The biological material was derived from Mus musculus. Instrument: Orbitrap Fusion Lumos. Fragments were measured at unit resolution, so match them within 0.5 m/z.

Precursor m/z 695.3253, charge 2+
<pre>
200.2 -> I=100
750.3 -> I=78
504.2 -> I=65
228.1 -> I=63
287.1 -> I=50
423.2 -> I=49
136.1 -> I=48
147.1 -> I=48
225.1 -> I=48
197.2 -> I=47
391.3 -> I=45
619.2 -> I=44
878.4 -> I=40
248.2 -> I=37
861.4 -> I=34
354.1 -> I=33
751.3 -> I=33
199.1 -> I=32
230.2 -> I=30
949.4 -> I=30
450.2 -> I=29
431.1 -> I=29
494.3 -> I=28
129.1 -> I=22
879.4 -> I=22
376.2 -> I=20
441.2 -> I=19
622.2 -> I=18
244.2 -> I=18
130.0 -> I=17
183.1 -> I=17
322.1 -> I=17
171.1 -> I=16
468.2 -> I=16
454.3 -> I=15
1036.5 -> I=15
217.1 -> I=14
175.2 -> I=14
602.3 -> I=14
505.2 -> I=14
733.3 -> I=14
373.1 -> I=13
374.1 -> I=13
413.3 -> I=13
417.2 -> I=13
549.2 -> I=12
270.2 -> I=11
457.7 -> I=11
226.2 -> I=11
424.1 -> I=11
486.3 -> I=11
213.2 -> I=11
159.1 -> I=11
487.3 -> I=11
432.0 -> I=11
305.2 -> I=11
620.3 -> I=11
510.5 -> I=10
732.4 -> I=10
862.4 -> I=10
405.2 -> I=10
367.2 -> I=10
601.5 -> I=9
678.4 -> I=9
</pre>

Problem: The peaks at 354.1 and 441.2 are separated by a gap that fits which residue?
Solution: It works out to 87.1, which fits serine (S) (residue mass 87.0).

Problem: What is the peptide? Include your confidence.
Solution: (-17.03)-QLESAQMDSNRK (confidence 0.99)

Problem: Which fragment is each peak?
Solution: 129.1 [y1-H2O], 147.1 [y1], 197.2 [a2], 225.1 [b2], 354.1 [b3], 413.3 [a4], 417.2 [y3], 423.2 [b4-H2O], 441.2 [b4], 486.3 [y4-H2O], 504.2 [y4], 505.2 [y4 13C], 619.2 [y5], 620.3 [y5 13C], 622.2 [b6-H2O], 732.4 [y6-H2O], 733.3 [y6-NH3], 750.3 [y6], 751.3 [y6 13C], 878.4 [y7], 879.4 [y7 13C], 949.4 [y8], 1036.5 [y9]